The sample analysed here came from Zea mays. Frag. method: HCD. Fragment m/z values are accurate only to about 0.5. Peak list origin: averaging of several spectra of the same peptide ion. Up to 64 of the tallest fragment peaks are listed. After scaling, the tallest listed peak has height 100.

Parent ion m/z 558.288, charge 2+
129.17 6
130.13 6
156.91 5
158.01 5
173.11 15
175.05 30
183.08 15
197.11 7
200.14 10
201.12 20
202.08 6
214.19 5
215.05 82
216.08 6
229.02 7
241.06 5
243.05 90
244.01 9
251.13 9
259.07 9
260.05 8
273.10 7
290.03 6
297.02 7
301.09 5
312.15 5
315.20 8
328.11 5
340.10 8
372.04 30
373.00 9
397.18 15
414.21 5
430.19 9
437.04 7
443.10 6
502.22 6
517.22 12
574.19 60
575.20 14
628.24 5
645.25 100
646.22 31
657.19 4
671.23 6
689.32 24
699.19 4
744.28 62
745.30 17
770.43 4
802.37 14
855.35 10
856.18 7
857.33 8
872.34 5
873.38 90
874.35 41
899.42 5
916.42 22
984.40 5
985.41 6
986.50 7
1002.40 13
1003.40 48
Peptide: LEEVAGNIDR (0.99)
Matched intensity: 65%
Bonds covered: 8 of 9
Order not shown by the fragments: N7-I8
Matched peaks: 175.05 y(1) | 290.03 y(2) | 517.22 y(4) | 574.19 y(5) | 645.25 y(6) | 744.28 y(7) | 873.38 y(8) | 1002.40 y(9) | 243.05 b(2) | 372.04 b(3) | 158.01 y(1)-NH3 | 273.10 y(2)-NH3 | 628.24 y(6)-NH3 | 855.35 y(8)-H2O | 984.40 y(9)-H2O | 985.41 y(9)-NH3 | 215.05 a(2) | 443.10 a(4) | 373.00 b(3)+i | 575.20 y(5)+i | 646.22 y(6)+i | 745.30 y(7)+i | 874.35 y(8)+i